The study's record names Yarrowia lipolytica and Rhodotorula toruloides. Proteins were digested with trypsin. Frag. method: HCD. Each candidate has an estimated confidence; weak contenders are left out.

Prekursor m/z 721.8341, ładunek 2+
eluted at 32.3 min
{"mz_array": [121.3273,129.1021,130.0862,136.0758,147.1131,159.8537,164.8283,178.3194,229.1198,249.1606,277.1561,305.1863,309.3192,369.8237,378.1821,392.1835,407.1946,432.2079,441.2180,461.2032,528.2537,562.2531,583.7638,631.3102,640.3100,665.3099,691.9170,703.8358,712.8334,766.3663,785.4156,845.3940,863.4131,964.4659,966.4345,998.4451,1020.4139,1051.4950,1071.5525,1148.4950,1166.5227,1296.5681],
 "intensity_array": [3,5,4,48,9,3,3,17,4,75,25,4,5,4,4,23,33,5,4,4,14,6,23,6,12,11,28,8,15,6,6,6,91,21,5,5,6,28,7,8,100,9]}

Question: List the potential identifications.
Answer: YLDSTPTHSYMK, probability 0.99

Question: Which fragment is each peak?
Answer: y1-H2O+ 129.10, y1-NH3+ 130.09, immonium Y 136.08, y1+ 147.11, internal-LD 229.12, a2+ 249.16, b2+ 277.16, b3+ 392.18, y7++ 432.21, y3+ 441.22, b4-H2O+ 461.20, y4+ 528.25, b5-H2O+ 562.25, y10++ 583.76, y11-H2O++ 631.31, y11++ 640.31, y5+ 665.31, precursor-H2O++ 712.83, y6+ 766.37, y7-H2O+ 845.39, y7+ 863.41, y8+ 964.47, y9+ 1051.50, y10-H2O+ 1148.50, y10+ 1166.52, b11+ 1296.57